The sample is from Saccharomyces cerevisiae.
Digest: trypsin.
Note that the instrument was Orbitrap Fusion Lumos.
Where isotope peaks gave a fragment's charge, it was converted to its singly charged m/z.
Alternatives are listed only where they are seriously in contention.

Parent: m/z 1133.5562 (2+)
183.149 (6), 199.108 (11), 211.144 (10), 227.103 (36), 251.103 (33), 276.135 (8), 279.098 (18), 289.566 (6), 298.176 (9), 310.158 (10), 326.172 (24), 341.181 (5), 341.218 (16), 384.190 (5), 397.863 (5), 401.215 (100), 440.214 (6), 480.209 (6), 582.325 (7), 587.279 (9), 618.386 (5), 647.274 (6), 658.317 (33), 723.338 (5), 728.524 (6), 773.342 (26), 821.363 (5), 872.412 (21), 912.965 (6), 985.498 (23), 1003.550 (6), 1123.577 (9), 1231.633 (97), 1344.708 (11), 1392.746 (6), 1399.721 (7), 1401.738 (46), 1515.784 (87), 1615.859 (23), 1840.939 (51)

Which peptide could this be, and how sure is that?
DYFPEVNGIVFLVDAADPER
Estimated probability: 0.99
Next best: none

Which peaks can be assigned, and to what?
int. PE-CO at 199.108, int. PE at 227.103, a2 at 251.103, b2 at 279.098, int. PEV at 326.172, y3-NH3 at 384.190, y3 at 401.215, int. PEVN at 440.214, y5 at 587.279, y6 at 658.317, y7 at 773.342, y8 at 872.412, y9 at 985.498, y11 at 1231.633, y12 at 1344.708, y13 at 1401.738, y14 at 1515.784, y17 at 1840.939

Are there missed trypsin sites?
No, none.